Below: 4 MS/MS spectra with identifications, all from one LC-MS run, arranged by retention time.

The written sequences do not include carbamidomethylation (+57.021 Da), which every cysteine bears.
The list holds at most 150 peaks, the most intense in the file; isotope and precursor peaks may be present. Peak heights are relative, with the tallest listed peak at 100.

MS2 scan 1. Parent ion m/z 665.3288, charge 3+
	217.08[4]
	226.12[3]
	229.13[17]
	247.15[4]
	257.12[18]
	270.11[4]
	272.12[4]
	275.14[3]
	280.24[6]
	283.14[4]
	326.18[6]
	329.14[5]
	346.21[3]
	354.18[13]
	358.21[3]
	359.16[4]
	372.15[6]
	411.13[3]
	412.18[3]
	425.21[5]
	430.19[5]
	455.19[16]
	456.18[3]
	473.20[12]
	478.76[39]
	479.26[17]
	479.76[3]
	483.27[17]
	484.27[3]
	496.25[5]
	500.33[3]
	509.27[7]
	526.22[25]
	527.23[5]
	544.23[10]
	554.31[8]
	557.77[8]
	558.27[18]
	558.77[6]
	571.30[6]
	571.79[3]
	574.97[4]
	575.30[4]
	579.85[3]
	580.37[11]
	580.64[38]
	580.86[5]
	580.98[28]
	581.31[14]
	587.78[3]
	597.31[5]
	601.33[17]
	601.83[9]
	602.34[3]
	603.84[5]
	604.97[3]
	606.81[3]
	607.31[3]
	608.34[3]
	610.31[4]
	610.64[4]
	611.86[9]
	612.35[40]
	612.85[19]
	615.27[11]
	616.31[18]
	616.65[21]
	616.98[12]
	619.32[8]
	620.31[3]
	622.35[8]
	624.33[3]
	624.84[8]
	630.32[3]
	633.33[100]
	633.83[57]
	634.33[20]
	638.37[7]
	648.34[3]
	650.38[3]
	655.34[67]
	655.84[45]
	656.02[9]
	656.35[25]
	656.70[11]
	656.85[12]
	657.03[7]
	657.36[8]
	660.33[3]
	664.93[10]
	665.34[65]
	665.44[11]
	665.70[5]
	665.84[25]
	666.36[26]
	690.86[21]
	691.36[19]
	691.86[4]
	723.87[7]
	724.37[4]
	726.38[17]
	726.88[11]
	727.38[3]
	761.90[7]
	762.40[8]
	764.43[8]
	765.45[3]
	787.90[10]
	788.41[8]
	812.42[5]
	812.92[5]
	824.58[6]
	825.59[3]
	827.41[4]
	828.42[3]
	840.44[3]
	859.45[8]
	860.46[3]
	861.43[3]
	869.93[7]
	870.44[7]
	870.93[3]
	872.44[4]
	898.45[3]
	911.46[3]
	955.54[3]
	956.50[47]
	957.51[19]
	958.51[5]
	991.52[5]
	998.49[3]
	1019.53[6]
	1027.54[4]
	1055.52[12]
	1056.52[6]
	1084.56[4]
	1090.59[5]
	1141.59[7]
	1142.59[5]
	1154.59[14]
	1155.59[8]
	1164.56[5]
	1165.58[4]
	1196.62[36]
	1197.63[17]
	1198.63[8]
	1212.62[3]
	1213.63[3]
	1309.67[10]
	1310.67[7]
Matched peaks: {"483.27": "y5", "554.31": "y6", "762.40": "y8", "859.45": "y9", "956.50": "y10", "478.76": "y10++", "1027.54": "y11", "1084.56": "y12", "1141.59": "y13", "571.30": "y13++", "1212.62": "y14", "606.81": "y14++", "1309.67": "y15", "655.34": "y15++", "690.86": "y16++", "726.38": "y17++", "761.90": "y18++", "812.42": "y19++", "869.93": "y20++", "861.43": "y20-NH3++", "226.12": "internal-PAG", "257.12": "internal-AGGA", "272.12": "internal-GVD", "283.14": "internal-PAGG", "354.18": "internal-PAGGA", "359.16": "internal-DTAA", "479.26": "y10++ 13C", "479.76": "y10++ 13C2", "484.27": "y5 13C", "607.31": "y14++ 13C", "655.84": "y15++ 13C", "691.36": "y16++ 13C", "691.86": "y16++ 13C2", "726.88": "y17++ 13C", "727.38": "y17++ 13C2", "812.92": "y19++ 13C", "860.46": "y9 13C", "870.44": "y20++ 13C", "957.51": "y10 13C", "958.51": "y10 13C2", "1142.59": "y13 13C", "1213.63": "y14 13C", "1310.67": "y15 13C"}
Leading candidate: (ac)-GGVDTAAAPAGGAPPAHAPGPGR (0.99)
Mods: acetylation on the N-terminus
Stretches of unproven order: G1-V3, A16-H17, P19-R23

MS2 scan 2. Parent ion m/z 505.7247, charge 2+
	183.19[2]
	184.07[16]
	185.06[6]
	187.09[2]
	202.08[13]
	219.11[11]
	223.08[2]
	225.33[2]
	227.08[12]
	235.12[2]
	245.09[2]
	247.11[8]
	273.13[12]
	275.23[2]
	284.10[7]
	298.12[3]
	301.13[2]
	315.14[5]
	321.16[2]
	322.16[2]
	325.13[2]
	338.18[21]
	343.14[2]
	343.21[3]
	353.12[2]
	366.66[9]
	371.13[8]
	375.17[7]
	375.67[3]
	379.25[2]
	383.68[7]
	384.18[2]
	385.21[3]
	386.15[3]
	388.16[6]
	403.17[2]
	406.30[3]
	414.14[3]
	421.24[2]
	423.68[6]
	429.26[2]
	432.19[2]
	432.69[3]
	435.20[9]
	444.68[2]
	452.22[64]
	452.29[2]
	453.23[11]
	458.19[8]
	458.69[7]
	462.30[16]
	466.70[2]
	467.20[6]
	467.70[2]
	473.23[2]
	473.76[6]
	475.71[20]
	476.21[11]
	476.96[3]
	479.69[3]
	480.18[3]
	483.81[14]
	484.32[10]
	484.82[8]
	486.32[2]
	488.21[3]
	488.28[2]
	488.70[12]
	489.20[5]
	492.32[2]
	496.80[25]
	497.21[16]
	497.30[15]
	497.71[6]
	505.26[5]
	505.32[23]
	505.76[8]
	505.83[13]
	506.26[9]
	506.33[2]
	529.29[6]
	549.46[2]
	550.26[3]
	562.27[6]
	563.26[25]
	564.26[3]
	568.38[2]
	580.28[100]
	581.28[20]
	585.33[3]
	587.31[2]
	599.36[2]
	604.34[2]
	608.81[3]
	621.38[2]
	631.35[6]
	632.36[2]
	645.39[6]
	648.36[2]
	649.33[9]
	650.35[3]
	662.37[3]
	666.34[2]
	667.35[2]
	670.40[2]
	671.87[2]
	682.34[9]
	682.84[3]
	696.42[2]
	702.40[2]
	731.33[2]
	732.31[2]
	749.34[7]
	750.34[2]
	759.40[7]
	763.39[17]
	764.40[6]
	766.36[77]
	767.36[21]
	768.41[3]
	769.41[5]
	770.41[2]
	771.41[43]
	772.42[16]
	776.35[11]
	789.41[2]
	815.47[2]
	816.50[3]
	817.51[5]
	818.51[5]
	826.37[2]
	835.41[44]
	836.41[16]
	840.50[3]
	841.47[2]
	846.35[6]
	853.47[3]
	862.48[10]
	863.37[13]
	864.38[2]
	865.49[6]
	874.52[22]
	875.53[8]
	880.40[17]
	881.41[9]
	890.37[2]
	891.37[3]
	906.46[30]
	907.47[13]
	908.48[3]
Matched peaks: {"338.18": "y2", "452.22": "y3", "580.28": "y4", "766.36": "y5", "383.68": "y5++", "880.40": "y6", "245.09": "b2", "321.16": "y2-NH3", "435.20": "y3-NH3", "562.27": "y4-H2O", "563.26": "y4-NH3", "749.34": "y5-NH3", "375.17": "y5-NH3++", "432.19": "y6-NH3++", "227.08": "b2-H2O", "414.14": "b3-NH3", "403.17": "a3", "497.21": "precursor-NH3++", "273.13": "internal-NW-CO", "301.13": "internal-NW", "315.14": "internal-WQ", "375.67": "y5-NH3++ 13C", "384.18": "y5++ 13C", "453.23": "y3 13C", "497.71": "precursor-NH3++ 13C", "564.26": "y4-NH3 13C", "581.28": "y4 13C", "750.34": "y5-NH3 13C", "767.36": "y5 13C", "881.41": "y6 13C"}
Leading candidate: (carb)-SNWQNYR (0.99)
Mods: carbamylation on the N-terminus
Stretches of unproven order: Y6-R7

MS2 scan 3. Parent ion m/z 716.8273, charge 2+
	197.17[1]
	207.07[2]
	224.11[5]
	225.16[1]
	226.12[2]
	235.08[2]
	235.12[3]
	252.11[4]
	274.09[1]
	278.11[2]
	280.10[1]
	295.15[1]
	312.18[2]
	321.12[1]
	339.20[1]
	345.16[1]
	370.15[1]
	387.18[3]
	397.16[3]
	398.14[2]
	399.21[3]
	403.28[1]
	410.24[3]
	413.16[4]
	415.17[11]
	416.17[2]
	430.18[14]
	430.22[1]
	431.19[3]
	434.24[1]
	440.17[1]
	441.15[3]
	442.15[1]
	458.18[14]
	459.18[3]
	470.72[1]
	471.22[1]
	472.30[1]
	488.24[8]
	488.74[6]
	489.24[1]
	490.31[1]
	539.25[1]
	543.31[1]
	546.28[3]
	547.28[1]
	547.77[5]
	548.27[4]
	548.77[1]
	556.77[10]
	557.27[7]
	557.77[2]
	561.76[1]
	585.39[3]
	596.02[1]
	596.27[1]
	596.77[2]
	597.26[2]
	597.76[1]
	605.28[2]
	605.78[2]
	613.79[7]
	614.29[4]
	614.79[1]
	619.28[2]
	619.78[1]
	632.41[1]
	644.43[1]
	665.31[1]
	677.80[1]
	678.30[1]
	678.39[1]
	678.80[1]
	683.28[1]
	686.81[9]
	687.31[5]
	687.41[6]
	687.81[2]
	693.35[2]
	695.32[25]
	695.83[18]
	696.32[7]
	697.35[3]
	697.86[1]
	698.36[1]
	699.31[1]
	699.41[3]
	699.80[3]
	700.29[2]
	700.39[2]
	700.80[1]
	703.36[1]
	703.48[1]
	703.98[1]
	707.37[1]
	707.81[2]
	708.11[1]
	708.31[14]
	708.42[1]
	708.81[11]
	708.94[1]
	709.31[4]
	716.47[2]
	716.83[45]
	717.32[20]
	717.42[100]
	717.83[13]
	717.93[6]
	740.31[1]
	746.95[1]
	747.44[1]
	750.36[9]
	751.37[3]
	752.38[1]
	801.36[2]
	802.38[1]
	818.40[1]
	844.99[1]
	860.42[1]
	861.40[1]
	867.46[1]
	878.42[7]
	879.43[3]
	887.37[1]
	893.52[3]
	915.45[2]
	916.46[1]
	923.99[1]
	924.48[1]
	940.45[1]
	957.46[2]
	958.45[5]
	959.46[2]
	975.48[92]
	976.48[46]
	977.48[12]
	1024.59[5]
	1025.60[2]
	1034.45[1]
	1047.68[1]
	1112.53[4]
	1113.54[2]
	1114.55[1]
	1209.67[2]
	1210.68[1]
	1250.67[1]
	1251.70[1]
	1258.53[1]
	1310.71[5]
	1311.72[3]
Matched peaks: {"312.18": "y2", "399.21": "y3", "546.28": "y4", "693.35": "y5", "750.36": "y6", "878.42": "y7", "975.48": "y8", "488.24": "y8++", "1112.53": "y9", "556.77": "y9++", "613.79": "y10++", "207.07": "b1", "321.12": "b2", "458.18": "b3", "683.28": "b5", "740.31": "b6", "887.37": "b7", "1034.45": "b8", "1258.53": "b10", "295.15": "y2-NH3", "860.42": "y7-H2O", "861.40": "y7-NH3", "957.46": "y8-H2O", "958.45": "y8-NH3", "547.77": "y9-H2O++", "605.28": "y10-NH3++", "440.17": "b3-H2O", "441.15": "b3-NH3", "430.18": "a3", "708.31": "precursor-NH3++", "716.83": "precursor++", "224.11": "internal-NH-CO", "226.12": "internal-PQ", "235.12": "internal-HP", "252.11": "internal-NH", "431.19": "a3 13C", "442.15": "b3-NH3 13C", "459.18": "b3 13C", "488.74": "y8++ 13C", "489.24": "y8++ 13C2", "548.27": "y9-H2O++ 13C", "548.77": "y9-H2O++ 13C2", "557.27": "y9++ 13C", "557.77": "y9++ 13C2", "605.78": "y10-NH3++ 13C", "614.29": "y10++ 13C", "614.79": "y10++ 13C2", "708.81": "precursor-NH3++ 13C", "709.31": "precursor-NH3++ 13C2", "717.32": "precursor++ 13C", "717.83": "precursor++ 13C2", "751.37": "y6 13C", "752.38": "y6 13C2", "879.43": "y7 13C", "959.46": "y8-NH3 13C", "976.48": "y8 13C", "977.48": "y8 13C2", "1113.54": "y9 13C", "1114.55": "y9 13C2"}
Leading candidate: (carb)-YNHPQGFFSHR (0.99)
Mods: carbamylation on the N-terminus
Stretches of unproven order: none

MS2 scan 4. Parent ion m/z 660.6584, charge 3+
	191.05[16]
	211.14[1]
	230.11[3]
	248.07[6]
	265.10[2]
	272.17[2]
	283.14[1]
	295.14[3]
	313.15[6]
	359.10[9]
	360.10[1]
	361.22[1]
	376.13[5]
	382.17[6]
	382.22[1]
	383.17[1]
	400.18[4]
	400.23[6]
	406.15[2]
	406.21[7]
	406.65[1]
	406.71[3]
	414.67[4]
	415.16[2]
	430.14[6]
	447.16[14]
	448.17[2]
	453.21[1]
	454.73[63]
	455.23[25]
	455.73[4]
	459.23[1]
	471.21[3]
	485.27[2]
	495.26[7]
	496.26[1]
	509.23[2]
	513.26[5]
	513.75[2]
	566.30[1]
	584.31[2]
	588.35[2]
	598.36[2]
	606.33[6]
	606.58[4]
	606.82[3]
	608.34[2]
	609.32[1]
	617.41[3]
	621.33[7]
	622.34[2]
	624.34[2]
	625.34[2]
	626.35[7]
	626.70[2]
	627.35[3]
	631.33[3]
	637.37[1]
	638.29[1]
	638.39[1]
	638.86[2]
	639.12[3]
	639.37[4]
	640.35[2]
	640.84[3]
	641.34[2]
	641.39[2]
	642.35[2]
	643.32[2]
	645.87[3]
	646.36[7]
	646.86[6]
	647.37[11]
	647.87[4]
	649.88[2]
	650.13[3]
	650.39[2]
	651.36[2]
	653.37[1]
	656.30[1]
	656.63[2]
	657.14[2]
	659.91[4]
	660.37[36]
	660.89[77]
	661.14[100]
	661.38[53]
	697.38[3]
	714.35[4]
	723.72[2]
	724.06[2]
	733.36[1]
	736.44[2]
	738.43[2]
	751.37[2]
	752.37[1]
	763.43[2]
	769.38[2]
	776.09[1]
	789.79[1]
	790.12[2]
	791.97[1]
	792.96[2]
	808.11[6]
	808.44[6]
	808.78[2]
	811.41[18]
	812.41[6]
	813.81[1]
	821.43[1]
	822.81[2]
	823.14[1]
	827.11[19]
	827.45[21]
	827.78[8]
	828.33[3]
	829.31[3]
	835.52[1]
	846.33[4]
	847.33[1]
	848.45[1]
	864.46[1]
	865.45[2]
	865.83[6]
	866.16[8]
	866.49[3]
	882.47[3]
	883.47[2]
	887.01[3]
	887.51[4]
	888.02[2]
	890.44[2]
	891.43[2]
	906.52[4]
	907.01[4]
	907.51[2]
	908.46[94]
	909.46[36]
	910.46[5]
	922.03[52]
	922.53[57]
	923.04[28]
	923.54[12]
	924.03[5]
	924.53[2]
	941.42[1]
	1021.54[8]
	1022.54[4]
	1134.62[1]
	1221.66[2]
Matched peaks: {"272.17": "y2", "400.23": "y3", "643.32": "y5", "714.35": "y6", "811.41": "y7", "406.21": "y7++", "908.46": "y8", "454.73": "y8++", "1021.54": "y9", "1134.62": "y10", "1221.66": "y11", "191.05": "b1", "248.07": "b2", "376.13": "b3", "447.16": "b4", "846.33": "b8", "382.22": "y3-H2O", "890.44": "y8-H2O", "891.43": "y8-NH3", "359.10": "b3-NH3", "383.17": "b4-CH4SO", "430.14": "b4-NH3", "828.33": "b8-H2O", "829.31": "b8-NH3", "941.42": "b9-H2O", "211.14": "internal-LP", "295.14": "internal-PSQ-H2O", "313.15": "internal-PSQ", "400.18": "internal-PSQS", "513.26": "internal-PSQSL", "626.35": "internal-PSQSLL", "360.10": "b3-NH3 13C", "406.71": "y7++ 13C", "448.17": "b4 13C", "455.23": "y8++ 13C", "455.73": "y8++ 13C2", "627.35": "internal-PSQSLL 13C", "812.41": "y7 13C", "909.46": "y8 13C", "910.46": "y8 13C2", "1022.54": "y9 13C"}
Leading candidate: (carb)-M(ox)GQAPSQSLLPPAQDQPR (0.99)
Mods: carbamylation on the N-terminus and oxidation on M1
Stretches of unproven order: P5-Q7, Q14-D15, P17-R18

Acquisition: Biological source: Homo sapiens. BT-474 cell lysates digested; full proteome fractionated by hydrophilic strong anion exchange (24 fractions) and phosphopeptides enriched and fractionated (4 fractions); LC-MS/MS on a Q Exactive. Experimental condition: strain: BT-474; material: cultured breast cancer cells; extract: full proteome, hydrophilic strong anion exchange fractionation; fraction: 3. enzyme=trypsin. The peptide ions were fragmented by HCD.